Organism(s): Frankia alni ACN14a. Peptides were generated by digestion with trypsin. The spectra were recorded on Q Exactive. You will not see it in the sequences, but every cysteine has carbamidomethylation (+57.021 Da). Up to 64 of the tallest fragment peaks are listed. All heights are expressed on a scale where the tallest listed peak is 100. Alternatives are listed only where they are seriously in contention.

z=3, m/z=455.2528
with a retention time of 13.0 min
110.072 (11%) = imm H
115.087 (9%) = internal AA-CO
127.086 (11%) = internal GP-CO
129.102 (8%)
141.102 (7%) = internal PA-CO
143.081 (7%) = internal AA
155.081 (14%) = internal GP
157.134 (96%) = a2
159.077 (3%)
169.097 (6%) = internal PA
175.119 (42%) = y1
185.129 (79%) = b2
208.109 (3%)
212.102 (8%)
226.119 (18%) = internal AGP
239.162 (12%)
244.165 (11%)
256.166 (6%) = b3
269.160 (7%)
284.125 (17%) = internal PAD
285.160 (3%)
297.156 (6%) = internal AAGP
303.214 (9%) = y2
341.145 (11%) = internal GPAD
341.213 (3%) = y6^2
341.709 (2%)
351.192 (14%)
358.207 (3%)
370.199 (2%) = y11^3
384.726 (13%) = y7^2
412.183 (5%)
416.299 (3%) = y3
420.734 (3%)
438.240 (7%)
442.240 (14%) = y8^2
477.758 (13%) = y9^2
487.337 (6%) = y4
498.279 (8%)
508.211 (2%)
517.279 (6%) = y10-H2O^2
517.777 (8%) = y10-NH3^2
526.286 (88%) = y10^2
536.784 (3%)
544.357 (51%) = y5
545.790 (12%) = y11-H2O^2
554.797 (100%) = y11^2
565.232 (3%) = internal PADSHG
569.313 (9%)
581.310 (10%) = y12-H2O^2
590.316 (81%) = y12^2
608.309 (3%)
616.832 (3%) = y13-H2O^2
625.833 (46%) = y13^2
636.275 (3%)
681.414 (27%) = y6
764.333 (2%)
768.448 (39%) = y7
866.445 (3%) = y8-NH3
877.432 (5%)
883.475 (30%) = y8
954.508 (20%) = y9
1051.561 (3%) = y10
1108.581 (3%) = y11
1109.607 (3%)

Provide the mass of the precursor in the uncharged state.
Subtract 1.00728 from the m/z and multiply the result by 3: 1362.737 Da.

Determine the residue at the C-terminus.
Arginine, R.

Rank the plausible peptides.
IAAGPADSHGAIKR
Confidence: almost certain, 99%